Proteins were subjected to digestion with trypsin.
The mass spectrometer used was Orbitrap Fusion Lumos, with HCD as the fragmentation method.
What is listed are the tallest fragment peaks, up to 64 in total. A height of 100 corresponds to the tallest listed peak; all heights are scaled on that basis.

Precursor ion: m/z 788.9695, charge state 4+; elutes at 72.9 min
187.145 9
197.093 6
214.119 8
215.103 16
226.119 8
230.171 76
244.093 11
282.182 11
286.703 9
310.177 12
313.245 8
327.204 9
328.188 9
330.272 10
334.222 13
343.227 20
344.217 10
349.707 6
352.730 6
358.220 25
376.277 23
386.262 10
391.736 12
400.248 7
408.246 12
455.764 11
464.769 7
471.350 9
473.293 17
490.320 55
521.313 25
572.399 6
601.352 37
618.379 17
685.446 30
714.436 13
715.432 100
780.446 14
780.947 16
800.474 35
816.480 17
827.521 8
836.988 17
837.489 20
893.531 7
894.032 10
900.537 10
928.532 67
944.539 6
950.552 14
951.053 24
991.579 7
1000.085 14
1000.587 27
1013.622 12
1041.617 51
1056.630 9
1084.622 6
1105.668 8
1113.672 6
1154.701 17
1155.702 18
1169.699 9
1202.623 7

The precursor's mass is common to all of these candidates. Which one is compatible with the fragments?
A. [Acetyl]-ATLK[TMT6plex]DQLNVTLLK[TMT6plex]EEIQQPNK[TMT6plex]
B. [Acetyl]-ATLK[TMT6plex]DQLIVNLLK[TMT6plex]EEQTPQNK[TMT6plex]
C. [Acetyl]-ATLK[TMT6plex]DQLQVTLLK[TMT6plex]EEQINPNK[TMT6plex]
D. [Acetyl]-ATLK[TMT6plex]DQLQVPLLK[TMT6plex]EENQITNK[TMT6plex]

Pick B, [Acetyl]-ATLK[TMT6plex]DQLIVNLLK[TMT6plex]EEQTPQNK[TMT6plex]. Compare the matched b and y ions: 15 for A, 24 for B, 13 for C and 13 for D.

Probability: 0.99
Interpreted peaks:
197.09  b2-H2O
214.12  VN internal
215.10  b2
226.12  PQ internal
230.17  cleaved tag
244.09  DQ internal
310.18  b3-H2O
327.20  IVN internal
328.19  b3
334.22  b4-H2O++
343.23  b4++
349.71  y4-NH3++
358.22  y4++
376.28  y1
391.74  b5-H2O++
455.76  b6-H2O++
464.77  b6++
471.35  LK[TMT6plex] internal
473.29  y2-NH3
490.32  y2
521.31  b7++
572.40  TLK[TMT6plex] internal
601.35  y3-NH3
618.38  y3
685.45  b4
714.44  LK[TMT6plex]DQ internal
715.43  y4
780.45  y9++
780.95  y9++ M+1
800.47  b5
816.48  y5
836.99  y10++
837.49  y10++ M+1
893.53  y11++
894.03  y11++ M+1
900.54  a6
928.53  b6
944.54  y6
950.55  y12++
951.05  y12++ M+1
991.58  y13-NH3++
1000.09  y13++
1000.59  y13++ M+1
1013.62  a7
1041.62  b7
1056.63  y14++
1154.70  b8
1155.70  b8 M+1
1202.62  y8